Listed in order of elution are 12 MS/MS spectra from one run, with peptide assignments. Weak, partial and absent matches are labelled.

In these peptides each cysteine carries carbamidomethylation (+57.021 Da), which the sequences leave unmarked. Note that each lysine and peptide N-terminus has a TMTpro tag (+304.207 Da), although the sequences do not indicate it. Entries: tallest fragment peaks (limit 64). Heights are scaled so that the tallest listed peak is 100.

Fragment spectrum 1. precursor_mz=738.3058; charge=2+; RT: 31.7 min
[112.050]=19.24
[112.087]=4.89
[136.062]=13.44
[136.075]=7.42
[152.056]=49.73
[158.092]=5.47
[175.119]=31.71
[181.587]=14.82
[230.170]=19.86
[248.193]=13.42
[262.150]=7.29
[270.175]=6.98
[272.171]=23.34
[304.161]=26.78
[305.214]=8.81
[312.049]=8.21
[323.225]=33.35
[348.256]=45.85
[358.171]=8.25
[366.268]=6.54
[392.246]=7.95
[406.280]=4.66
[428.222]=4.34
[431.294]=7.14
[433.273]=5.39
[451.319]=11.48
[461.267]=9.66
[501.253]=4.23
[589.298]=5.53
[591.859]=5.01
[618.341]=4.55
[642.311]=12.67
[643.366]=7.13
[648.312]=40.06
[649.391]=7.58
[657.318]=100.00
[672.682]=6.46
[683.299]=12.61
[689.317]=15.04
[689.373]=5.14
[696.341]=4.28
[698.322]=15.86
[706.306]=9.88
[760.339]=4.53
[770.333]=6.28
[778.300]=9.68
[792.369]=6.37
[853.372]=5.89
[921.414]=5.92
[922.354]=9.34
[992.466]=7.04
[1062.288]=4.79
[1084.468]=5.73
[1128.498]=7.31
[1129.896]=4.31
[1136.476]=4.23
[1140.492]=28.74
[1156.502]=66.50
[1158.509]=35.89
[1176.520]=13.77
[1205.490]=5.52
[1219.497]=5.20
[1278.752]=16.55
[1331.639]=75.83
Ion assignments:
  112.087 imm R-17
  136.075 imm Y
  158.092 y1-17
  175.119 y1
  304.161 y2
  305.214 intact tag
  392.246 b1
  461.267 b2-98
  683.299 y5
  689.317 precursor-98(2+)
  706.306 precursor-64(2+)
  770.333 y6
  853.372 y7-64
Proposed peptides:
1. SS(ph)M(ox)SSYEER (80%)

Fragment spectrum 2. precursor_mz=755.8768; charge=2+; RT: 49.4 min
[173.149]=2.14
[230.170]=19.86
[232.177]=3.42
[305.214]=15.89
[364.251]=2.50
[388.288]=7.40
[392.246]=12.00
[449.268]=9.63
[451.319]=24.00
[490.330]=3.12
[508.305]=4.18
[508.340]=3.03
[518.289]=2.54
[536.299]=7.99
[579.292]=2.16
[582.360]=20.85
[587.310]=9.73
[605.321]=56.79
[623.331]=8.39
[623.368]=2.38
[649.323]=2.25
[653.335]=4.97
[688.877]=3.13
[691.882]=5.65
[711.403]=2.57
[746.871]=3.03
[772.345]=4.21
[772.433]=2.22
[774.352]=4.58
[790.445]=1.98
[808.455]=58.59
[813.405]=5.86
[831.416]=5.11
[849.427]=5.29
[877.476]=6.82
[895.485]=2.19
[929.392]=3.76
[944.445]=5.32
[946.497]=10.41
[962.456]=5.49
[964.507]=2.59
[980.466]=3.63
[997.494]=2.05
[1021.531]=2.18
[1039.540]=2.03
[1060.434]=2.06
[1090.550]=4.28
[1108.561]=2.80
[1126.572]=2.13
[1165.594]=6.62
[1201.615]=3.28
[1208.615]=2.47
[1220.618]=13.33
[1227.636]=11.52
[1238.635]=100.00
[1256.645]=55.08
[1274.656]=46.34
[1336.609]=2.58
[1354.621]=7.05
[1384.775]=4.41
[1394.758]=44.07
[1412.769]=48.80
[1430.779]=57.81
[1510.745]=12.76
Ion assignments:
  305.214 intact tag
  364.251 a1
  392.246 b1
  449.268 b2
  451.319 y1
  508.305 a3
  518.289 b3-18
  536.299 b3
  582.360 y2
  605.321 b4-98
  711.403 y3
  746.871 precursor-18(2+)
  790.445 y4-18
  808.455 y4
  831.416 b6-98
  877.476 y5-98
  929.392 b6
  962.456 b7-98
  964.507 y6-98
  1021.531 y7-98
  1060.434 b7
  1510.745 precursor
Proposed peptides:
1. SGSS(ph)PEMK (98%)

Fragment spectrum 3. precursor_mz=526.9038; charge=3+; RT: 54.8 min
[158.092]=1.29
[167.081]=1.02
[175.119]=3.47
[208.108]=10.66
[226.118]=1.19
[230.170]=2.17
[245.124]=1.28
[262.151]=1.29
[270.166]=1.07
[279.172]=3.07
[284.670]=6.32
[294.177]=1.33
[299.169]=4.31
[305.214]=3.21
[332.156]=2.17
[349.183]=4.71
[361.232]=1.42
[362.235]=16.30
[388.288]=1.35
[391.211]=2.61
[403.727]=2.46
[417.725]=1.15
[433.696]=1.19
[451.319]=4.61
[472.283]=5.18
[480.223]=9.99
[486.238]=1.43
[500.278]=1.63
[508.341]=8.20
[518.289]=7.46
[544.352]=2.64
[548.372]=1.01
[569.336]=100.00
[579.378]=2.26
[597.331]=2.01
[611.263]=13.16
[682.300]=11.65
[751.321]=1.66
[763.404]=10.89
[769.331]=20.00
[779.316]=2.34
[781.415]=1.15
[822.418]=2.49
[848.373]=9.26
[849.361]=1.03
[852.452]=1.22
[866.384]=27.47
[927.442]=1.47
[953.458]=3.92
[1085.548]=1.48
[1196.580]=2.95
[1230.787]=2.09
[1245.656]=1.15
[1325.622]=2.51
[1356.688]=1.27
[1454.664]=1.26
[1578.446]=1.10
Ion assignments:
  158.092 y1-17
  175.119 y1
  245.124 y2-17
  262.151 y2
  305.214 intact tag
  332.156 y3-17
  349.183 y3
  362.235 b1
  433.696 y8(2+)
  480.223 y4
  518.289 b3-98
  611.263 y5
  682.300 y6
  751.321 y7-18
  769.331 y7
  848.373 y8-18
  849.361 y8-17
  866.384 y8
Proposed peptides:
1. GSS(ph)PPSAMMSSR (85%)
2. GS(ph)SPPSAMMSSR (15%)

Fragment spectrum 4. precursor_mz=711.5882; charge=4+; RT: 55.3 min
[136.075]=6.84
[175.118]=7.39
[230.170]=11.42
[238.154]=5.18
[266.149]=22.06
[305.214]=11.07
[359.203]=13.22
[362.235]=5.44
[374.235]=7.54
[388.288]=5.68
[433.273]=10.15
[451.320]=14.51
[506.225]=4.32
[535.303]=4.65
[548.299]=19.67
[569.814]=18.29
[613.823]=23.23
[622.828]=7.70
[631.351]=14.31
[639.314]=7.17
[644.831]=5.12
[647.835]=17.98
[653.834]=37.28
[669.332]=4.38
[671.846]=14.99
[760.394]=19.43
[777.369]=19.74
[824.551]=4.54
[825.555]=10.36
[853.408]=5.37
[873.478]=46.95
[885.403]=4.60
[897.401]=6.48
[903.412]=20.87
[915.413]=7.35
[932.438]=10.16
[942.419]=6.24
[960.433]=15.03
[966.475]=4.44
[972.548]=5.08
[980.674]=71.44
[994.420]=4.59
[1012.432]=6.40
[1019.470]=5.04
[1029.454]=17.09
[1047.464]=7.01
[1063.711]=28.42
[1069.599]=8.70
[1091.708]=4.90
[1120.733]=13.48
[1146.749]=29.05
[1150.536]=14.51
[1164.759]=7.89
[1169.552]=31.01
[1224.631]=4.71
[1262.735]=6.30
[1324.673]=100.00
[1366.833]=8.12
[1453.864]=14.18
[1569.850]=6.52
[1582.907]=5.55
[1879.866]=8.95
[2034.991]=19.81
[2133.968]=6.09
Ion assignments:
  136.075 imm Y
  305.214 intact tag
  362.235 b1
  433.273 b2
  451.320 y1
  548.299 b3
  777.369 b5
  903.412 b7-98
  960.433 b8-98
  980.674 y3
  1047.464 b9-98
  1063.711 y4-98
  1164.759 y5-98
  1262.735 y5
  1569.850 y8
Proposed peptides:
1. GADNDGS(ph)GSESGYTT(ph)PKK (65%)
2. GADNDGSGS(ph)ESGYTT(ph)PKK (20%)
3. GADNDGSGSES(ph)GYTT(ph)PKK (10%)

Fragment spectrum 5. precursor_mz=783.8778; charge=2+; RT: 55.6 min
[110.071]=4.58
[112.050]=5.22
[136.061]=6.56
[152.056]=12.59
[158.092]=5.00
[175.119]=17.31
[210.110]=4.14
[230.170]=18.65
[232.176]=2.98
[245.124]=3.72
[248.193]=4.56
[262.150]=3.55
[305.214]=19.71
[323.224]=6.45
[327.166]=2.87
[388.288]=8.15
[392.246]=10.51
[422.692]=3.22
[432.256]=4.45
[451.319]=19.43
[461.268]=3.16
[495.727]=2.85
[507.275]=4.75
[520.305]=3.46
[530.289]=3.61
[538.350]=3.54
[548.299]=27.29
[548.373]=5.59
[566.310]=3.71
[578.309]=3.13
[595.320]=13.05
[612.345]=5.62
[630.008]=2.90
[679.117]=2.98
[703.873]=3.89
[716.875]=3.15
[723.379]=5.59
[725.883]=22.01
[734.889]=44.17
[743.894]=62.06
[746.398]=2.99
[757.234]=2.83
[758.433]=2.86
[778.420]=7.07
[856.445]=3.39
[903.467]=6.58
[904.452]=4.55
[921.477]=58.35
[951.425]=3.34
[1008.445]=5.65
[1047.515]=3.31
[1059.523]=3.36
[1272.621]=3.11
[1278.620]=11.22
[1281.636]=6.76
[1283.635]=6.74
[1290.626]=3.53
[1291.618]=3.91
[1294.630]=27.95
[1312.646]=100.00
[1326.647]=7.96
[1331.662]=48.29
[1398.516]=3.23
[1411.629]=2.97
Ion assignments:
  158.092 y1-17
  175.119 y1
  245.124 y2-17
  262.150 y2
  305.214 intact tag
  327.166 int(PTQ)
  392.246 b1
  432.256 y4
  461.268 b2-18
  548.299 b3-98
  595.320 y5
  723.379 y6
  734.889 precursor-98(2+)
  746.398 b5-98
  903.467 y8-18
  904.452 y8-17
  921.477 y8
Proposed peptides:
1. SSS(ph)PTQYGLSR (85%)
2. SS(ph)SPTQYGLSR (10%)

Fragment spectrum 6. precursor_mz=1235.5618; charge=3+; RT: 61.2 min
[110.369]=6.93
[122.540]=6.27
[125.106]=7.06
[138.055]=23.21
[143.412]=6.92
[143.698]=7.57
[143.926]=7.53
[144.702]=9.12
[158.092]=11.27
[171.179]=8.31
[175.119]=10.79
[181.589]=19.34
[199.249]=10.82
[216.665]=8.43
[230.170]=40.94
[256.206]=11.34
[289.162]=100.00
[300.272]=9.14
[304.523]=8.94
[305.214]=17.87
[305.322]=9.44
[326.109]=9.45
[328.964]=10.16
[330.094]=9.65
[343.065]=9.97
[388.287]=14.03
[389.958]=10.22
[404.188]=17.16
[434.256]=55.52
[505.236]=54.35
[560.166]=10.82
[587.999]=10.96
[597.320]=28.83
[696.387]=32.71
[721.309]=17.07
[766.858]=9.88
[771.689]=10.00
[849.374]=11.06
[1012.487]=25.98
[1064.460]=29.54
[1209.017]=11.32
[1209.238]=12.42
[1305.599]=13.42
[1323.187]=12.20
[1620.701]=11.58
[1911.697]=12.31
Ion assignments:
  158.092 y1-17
  175.119 y1
  289.162 y3
  305.214 intact tag
  404.188 y4
  434.256 b1
  505.236 y5
  597.320 b2
  696.387 b3
  721.309 y7
  849.374 y8
  1012.487 b6
  1064.460 y10
  1305.599 y12
Proposed peptides:
1. EYVSNDAT(ph)QSDDEEKLQSQQTDTDGGR (45%)
2. EYVSNDATQS(ph)DDEEKLQSQQTDTDGGR (40%)

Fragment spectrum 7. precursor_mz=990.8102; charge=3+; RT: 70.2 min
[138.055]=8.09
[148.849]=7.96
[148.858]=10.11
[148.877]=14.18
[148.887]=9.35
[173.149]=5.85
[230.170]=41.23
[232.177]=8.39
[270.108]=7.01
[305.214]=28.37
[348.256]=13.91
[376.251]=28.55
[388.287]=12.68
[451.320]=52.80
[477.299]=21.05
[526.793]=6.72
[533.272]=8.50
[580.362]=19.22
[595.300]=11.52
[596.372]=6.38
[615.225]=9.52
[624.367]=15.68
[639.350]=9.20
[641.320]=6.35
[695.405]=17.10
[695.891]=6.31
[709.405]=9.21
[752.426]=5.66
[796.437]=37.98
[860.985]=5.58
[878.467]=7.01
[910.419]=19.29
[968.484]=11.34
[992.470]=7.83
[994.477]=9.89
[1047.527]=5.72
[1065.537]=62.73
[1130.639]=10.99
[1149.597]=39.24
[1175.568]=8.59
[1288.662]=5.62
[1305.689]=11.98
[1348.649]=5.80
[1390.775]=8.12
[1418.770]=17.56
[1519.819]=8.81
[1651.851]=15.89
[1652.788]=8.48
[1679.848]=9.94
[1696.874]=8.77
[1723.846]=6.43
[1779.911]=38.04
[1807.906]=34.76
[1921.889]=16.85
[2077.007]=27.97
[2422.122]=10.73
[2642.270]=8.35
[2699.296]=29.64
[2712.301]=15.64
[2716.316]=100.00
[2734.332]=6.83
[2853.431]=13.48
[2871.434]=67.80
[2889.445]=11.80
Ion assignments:
  270.108 int(PGD)
  305.214 intact tag
  348.256 a1
  376.251 b1
  451.320 y1
  477.299 b2
  533.272 y7(2+)
  580.362 y2
  596.372 a3
  615.225 int(PGDSEE)
  624.367 b3
  695.405 b4
  709.405 y3
  752.426 b5
  796.437 y4
  878.467 b7-98
  968.484 y6
  1047.527 y7-18
  1065.537 y7
  1149.597 b9-98
  1305.689 b11-98
  1418.770 b12-98
  1519.819 b13-98
  1679.848 b14-98
  1723.846 y13
  1807.906 b15-98
  2077.007 b18-98
  2422.122 b21-98
Proposed peptides:
1. ATFAGGS(ph)RDGVITCQPGDSEEK (95%)

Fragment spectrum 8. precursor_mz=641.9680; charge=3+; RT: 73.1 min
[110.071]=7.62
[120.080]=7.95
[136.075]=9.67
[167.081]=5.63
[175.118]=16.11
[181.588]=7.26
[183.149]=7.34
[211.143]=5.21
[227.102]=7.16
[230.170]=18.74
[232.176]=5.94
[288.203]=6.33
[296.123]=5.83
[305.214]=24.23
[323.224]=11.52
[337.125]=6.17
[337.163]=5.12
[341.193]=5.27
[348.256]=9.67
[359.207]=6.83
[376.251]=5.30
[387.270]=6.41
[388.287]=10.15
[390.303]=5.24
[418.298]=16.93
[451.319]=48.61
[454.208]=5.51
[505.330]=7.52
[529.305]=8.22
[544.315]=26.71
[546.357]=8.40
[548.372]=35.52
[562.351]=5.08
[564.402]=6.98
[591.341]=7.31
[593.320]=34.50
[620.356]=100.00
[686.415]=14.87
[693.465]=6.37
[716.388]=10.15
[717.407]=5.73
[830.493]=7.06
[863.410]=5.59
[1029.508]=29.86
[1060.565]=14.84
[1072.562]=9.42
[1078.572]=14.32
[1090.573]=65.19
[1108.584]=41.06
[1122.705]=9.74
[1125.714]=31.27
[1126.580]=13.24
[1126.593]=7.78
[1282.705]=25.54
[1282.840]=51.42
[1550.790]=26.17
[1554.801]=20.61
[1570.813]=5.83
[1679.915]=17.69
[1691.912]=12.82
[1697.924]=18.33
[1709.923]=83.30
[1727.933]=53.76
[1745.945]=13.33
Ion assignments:
  175.118 y1
  305.214 intact tag
  390.303 a1
  418.298 b1
  505.330 b2
  620.356 b3
  717.407 b4
  830.493 b5
Proposed peptides:
1. ISDPLTSSPGRS(ph)S(ph)R (25%)
2. ISDPLTS(ph)S(ph)PGRSSR (15%)
3. ISDPLTSS(ph)PGRS(ph)SR (15%)
4. ISDPLTSS(ph)PGRSS(ph)R (10%)

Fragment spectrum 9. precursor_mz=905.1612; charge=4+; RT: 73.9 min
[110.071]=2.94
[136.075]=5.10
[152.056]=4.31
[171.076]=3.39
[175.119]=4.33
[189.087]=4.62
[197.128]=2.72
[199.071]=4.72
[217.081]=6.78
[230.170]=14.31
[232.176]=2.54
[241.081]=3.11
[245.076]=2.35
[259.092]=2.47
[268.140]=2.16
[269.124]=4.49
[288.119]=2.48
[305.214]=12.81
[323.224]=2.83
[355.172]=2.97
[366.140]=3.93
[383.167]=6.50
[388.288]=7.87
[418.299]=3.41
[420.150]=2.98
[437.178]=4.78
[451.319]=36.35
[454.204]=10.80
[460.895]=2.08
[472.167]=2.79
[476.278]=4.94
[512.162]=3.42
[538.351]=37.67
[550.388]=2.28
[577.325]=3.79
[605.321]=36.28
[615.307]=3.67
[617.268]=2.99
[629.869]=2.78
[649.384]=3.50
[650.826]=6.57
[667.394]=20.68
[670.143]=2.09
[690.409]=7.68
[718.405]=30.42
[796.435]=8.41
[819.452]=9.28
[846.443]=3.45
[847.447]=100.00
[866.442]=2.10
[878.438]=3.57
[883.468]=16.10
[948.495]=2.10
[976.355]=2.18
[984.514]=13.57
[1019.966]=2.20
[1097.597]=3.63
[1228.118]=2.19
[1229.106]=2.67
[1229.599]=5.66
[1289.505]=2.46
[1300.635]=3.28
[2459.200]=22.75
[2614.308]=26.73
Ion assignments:
  136.075 imm Y
  171.076 int(TS-18)
  189.087 int(TS)
  199.071 int(DT-18)
  217.081 int(DT)
  241.081 int(EE-18)
  259.092 int(EE)
  269.124 int(PGN)
  288.119 int(TDA)
  305.214 intact tag
  383.167 int(PGNN)
  451.319 y1
  454.204 int(PGNNA)
  476.278 b2
  538.351 y2
  577.325 a3
  605.321 b3
  617.268 int(PGNNAY)
  649.384 y3-18
  667.394 y3
  690.409 a4
  718.405 b4
  796.435 y4
  819.452 a5
  847.447 b5
  866.442 y5-17
  883.468 y5
  984.514 y6
  1097.597 y7
  1229.599 b9
  1300.635 b10
Proposed peptides:
1. GNEIEPGNNAYGSQSDTDAS(ph)ELTSEESK (55%)
2. GNEIEPGNNAYGS(ph)QSDTDASELTSEESK (10%)
3. GNEIEPGNNAYGSQS(ph)DTDASELTSEESK (10%)
4. GNEIEPGNNAYGSQSDT(ph)DASELTSEESK (5%)

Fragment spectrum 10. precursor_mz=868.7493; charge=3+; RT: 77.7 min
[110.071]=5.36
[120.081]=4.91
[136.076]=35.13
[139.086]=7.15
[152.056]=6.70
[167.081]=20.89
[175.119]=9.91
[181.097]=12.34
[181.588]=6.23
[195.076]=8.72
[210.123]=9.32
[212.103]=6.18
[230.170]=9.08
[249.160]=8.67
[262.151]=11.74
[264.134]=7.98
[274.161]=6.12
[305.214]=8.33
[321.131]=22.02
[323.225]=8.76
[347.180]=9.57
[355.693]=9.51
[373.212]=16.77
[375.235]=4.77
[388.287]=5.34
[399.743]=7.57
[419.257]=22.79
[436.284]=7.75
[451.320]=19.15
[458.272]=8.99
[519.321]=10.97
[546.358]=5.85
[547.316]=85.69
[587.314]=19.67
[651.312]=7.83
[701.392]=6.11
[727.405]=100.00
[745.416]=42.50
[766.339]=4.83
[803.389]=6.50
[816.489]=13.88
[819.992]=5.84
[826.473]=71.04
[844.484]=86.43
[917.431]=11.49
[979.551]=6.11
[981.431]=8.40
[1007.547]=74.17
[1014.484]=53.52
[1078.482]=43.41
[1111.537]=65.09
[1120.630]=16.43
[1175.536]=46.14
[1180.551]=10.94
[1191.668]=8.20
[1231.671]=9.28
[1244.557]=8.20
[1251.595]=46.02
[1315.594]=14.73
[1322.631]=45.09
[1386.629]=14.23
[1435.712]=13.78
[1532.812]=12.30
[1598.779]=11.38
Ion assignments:
  136.076 imm Y
  175.119 y1
  212.103 int(PN)
  262.151 y2
  305.214 intact tag
  375.235 y3
  419.257 b1
  458.272 y4-64
  519.321 a2
  547.316 b2
  587.314 y5-64
  651.312 y5
  727.405 b4-18
  745.416 b4
  766.339 y6
  803.389 y7-64
  816.489 a5
  826.473 b5-18
  844.484 b5
  917.431 y8-64
  979.551 a6
  981.431 y8
  1007.547 b6
  1014.484 y9-64
  1078.482 y9
  1111.537 y10-64
  1120.630 b7
  1175.536 y10
  1191.668 b8
  1244.557 y11-98
  1315.594 y12-98
  1386.629 y13-98
Proposed peptides:
1. NQPTVYIAAS(ph)PPNTDEM(ox)ISR (99%)

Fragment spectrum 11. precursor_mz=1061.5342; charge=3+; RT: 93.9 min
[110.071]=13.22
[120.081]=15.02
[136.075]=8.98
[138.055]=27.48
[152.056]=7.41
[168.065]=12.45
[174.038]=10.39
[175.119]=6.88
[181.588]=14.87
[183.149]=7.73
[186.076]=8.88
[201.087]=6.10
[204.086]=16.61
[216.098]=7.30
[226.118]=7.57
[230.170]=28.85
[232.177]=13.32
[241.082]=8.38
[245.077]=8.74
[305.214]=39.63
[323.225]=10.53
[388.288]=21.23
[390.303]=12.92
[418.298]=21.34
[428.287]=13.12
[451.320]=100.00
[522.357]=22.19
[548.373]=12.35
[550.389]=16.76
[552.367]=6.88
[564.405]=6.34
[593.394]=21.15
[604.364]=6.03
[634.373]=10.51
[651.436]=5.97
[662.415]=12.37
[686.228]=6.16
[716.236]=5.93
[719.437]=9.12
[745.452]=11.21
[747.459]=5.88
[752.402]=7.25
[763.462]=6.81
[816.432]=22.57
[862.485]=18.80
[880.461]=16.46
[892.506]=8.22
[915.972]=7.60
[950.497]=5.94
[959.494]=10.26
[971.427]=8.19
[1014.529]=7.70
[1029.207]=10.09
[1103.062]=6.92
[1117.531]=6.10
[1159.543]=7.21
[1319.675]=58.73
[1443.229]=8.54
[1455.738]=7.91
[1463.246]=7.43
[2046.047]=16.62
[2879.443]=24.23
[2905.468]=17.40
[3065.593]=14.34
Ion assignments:
  120.081 imm F
  216.098 int(SQ)
  305.214 intact tag
  390.303 a1
  418.298 b1
  451.320 y1
  522.357 y2
  593.394 y3
  634.373 b3
  662.415 y4-98
  747.459 b4
  752.402 b11(2+)
  763.462 y5-98
  816.432 b12(2+)
  862.485 b5
  880.461 b14(2+)
  892.506 y6-98
  915.972 b15(2+)
  950.497 b16-18(2+)
  959.494 b16(2+)
  1319.675 b9
  2046.047 b17
Proposed peptides:
1. LSELDDRADALQAGASQFETS(ph)AAK (95%)

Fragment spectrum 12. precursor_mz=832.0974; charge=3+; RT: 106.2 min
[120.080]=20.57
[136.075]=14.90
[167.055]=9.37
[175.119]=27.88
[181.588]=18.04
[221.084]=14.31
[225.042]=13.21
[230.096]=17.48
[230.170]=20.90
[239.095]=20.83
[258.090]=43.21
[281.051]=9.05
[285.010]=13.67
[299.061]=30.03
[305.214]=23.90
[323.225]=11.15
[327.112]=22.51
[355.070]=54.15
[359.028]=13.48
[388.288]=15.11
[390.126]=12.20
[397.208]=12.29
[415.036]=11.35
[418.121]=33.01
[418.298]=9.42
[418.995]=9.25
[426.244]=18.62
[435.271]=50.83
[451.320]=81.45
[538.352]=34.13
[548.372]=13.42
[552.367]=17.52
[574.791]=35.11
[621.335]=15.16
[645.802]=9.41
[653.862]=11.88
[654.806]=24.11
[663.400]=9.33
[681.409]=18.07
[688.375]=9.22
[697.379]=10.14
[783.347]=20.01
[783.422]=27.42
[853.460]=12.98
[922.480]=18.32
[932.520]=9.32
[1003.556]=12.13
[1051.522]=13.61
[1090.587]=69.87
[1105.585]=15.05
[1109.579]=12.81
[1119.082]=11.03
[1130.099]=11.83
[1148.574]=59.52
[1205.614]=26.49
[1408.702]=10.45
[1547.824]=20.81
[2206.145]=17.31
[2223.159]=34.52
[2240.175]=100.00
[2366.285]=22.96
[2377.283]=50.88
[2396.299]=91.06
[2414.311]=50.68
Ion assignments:
  120.080 imm F
  175.119 y1
  305.214 intact tag
  426.244 b5-98(2+)
  435.271 y3
  621.335 y5
  653.862 b9-98(2+)
  697.379 b10-98(2+)
  783.422 b12-98(2+)
  932.520 y8
  1003.556 y9
  1090.587 y10
  1205.614 y11
Proposed peptides:
1. HRPSS(ph)LNLDSATPIADLFR (65%)
2. HRPS(ph)SLNLDSATPIADLFR (30%)

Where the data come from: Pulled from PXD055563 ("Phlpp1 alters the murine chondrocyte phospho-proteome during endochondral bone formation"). The sample under study is from Mus musculus. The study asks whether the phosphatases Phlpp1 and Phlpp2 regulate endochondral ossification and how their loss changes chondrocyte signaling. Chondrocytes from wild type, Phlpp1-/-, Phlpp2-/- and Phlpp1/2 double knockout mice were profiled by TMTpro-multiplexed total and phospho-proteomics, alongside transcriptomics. Recorded for this sample: material: chondrocytes; extract: phosphopeptide enriched (Fe-NTA); fraction: 04. The digesting enzyme was trypsin. The data come from Orbitrap Fusion Lumos.